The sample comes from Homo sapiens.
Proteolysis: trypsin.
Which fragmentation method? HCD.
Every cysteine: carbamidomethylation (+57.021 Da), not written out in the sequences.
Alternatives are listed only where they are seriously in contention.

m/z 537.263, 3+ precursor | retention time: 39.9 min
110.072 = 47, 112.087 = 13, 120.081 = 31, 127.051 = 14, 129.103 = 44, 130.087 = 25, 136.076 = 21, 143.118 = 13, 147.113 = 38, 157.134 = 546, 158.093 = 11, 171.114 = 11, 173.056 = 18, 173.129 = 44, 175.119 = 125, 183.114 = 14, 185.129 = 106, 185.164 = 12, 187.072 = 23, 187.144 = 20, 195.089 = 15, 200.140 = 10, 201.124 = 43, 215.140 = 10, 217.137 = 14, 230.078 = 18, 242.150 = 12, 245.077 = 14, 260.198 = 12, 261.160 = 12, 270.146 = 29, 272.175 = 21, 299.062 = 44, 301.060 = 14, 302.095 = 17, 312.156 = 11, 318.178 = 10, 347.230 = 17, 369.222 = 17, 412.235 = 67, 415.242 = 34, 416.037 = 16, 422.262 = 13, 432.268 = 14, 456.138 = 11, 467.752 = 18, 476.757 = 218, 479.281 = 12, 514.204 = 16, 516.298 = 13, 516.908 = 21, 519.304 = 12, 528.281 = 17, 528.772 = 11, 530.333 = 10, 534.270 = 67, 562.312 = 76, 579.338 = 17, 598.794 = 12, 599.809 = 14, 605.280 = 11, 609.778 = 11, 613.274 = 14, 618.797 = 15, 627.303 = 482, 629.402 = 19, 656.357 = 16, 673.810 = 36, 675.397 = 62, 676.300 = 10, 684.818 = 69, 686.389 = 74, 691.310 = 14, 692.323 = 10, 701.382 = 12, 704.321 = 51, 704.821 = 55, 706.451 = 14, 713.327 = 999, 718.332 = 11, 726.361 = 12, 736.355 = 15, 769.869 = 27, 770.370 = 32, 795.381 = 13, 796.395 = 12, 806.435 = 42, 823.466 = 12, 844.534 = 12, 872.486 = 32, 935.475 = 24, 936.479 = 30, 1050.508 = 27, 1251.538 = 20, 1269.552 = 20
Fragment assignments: 175.119 (y1+ +R); 432.268 (y3+ +TR); 579.338 (y4+ +F); 823.466 (y6+ +ML); 412.235 (y6++); 476.757 (y7++ +E); 534.270 (y8++ +D); 598.794 (y9++ +E); 627.303 (y10++ +G); 684.818 (y11++ +D); 713.327 (y12++ +G); 769.869 (y13++ +I); 185.129 (b2+ +AI); 242.150 (b3+ +G); 718.332 (b13++); 158.093 (y1-NH3+); 415.242 (y3-NH3+); 562.312 (y4-NH3+); 675.397 (y5-NH3+); 806.435 (y6-NH3+); 935.475 (y7-NH3+); 467.752 (y7-H2O++); 1050.508 (y8-NH3+); 676.300 (y11-NH3++); 704.321 (y12-H2O++); 704.821 (y12-NH3++); 157.134 (a2+); 143.118 (int IG-CO); 171.114 (int IG); 173.056 (int GD); 187.072 (int GE); 230.078 (int GDG); 245.077 (int ED); 261.160 (int LF); 112.087 (imm. R-NH3); 120.081 (imm. F); 770.370 (y13++ 13C)
Sequences that fit:
#1 AIGDGEDEMLFTRR (99%)
Calculated monoisotopic mass: 1608.7566 Da | From protein: Insulin receptor substrate 4 (IRS4, O14654) | Location: 385-398 | Residues the ladder does not order: M9-L10, T12-R13